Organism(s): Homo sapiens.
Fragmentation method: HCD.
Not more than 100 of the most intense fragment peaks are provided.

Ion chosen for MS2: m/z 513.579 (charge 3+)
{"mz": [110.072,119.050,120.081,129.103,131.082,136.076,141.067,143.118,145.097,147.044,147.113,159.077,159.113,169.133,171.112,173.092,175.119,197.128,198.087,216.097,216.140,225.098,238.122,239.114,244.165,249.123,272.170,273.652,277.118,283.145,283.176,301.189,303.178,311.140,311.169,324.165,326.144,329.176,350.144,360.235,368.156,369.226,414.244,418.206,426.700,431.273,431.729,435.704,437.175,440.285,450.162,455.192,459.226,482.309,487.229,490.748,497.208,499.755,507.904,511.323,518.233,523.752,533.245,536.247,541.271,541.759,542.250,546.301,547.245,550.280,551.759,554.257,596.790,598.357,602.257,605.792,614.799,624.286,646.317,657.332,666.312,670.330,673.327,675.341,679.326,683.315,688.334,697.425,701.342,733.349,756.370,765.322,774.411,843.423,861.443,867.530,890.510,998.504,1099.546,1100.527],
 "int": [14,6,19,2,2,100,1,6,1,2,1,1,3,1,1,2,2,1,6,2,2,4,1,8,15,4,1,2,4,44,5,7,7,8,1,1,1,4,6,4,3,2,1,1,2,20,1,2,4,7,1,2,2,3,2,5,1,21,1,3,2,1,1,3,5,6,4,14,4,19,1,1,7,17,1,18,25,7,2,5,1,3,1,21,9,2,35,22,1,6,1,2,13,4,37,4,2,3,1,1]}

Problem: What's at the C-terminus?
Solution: Residue: lysine (K).

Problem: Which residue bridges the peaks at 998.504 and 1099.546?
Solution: The two peaks differ by 101.042; this matches threonine (T), residue mass 101.048.

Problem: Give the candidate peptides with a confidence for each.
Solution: YFETHSVEDAGRK, 0.99

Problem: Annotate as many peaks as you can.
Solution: 110.072 H immonium; 120.081 F immonium; 129.103 y1-18; 136.076 Y immonium; 147.113 y1; 216.140 y4^2+; 225.098 int. HS; 239.114 int. TH; 249.123 int. FE-28; 273.652 y5^2+; 277.118 int. FE; 283.145 a2; 311.140 b2; 324.165 int. HSV; 326.144 int. THS; 350.144 int. ETH-18; 360.235 y3; 368.156 int. ETH; 414.244 y4-17; 431.273 y4; 459.226 y12^3+; 490.748 y9-18^2+; 499.755 y9^2+; 507.904 parent-17^3+; 541.271 y10-18^2+; 541.759 y10-17^2+; 546.301 y5; 550.280 y10^2+; 605.792 y11-18^2+; 614.799 y11^2+; 657.332 y6-18; 675.341 y6; 679.326 y12-18^2+; 688.334 y12^2+; 765.322 b6; 774.411 y7; 843.423 y8-18; 861.443 y8; 998.504 y9; 1099.546 y10